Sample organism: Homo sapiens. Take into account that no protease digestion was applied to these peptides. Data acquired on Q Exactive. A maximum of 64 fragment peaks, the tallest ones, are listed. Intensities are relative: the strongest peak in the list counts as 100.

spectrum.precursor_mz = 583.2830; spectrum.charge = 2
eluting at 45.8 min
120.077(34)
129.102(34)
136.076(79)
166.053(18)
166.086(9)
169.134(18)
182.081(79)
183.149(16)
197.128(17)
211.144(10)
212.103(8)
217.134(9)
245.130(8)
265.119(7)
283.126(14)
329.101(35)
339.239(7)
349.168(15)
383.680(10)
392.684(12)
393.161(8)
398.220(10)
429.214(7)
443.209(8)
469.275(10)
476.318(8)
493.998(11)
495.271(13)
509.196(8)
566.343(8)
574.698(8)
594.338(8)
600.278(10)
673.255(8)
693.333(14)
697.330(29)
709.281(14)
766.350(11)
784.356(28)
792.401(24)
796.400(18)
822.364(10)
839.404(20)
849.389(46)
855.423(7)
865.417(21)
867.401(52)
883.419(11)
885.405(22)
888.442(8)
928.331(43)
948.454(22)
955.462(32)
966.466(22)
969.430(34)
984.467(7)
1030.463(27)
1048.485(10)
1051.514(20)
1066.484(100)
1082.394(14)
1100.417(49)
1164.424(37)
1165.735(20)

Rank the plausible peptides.
VPFLHSDSTY
Confidence: 99%

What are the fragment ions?
- y1, 182.081
- y2, 283.126
- y6, 709.281
- y7, 822.364
- y8, 969.430
- y9, 1066.484
- b2, 197.128
- b5, 594.338
- b7, 796.400
- b8, 883.419
- b9, 984.467
- y2-H2O, 265.119
- y9-H2O, 1048.485
- b8-H2O, 865.417
- b9-H2O, 966.466
- a2, 169.134
- a5, 566.343
- int. FLH, 398.220
- int. PFLH, 495.271
- int. PFLHSD, 697.330
- imm(Y), 136.076

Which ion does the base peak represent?
The peak at m/z 1066.484 comes from y9, that is, the last 9 residues (PFLHSDSTY), charge 1+.

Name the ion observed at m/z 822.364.
That peak, m/z 822.364, is y7: the last 7 residues (LHSDSTY), charge 1+.

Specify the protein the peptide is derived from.
tRNA (guanine(10)-N(2))-methyltransferase TRMT11 (TRMT11, Q7Z4G4), residues 99 to 108.